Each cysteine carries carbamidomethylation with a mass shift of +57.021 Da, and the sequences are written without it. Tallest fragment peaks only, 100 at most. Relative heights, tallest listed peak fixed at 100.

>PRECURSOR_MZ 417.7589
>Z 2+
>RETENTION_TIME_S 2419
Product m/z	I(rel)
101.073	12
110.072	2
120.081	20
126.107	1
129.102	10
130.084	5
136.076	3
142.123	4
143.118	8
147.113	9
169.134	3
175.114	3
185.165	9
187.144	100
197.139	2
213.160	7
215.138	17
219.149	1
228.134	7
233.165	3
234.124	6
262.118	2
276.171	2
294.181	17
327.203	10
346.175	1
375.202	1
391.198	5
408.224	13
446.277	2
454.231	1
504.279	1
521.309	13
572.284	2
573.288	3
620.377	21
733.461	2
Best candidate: TLVLNFK, probability 99%
Theoretical neutral mass: 833.5011 Da; Intensity explained: 82%; Source protein: Very large A-kinase anchor protein (CRYBG3, Q68DQ2); Protein positions: 1471-1477; Protein's organism: Homo sapiens; Precursor neutral mass: 833.503 Da; Stretches of unproven order: none
Assignments: 120.08 = imm F, 129.10 = y1-H2O, 147.11 = y1, 185.17 = int LV-CO, 187.14 = a2, 213.16 = int LV, 215.14 = b2, 228.13 = int LN, 234.12 = int NF-CO, 262.12 = int NF, 276.17 = y2-H2O, 294.18 = y2, 327.20 = int VLN, 375.20 = int LNF, 391.20 = y3-NH3, 408.22 = y3, 504.28 = y4-NH3, 521.31 = y4, 620.38 = y5, 733.46 = y6

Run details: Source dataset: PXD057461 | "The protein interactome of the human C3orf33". The sample under study is from Homo sapiens. Experimental condition: strain: U2OS; material: cells; genotype: stable expression of 3xFlag-tagged C3orf33; treatment: anti-Flag affinity purification; medium: DMEM high glucose with 10% FBS; extract: anti-Flag bead eluate (3xFlag peptide competition). The peptides come from proteins digested with trypsin. Recorded on Q Exactive.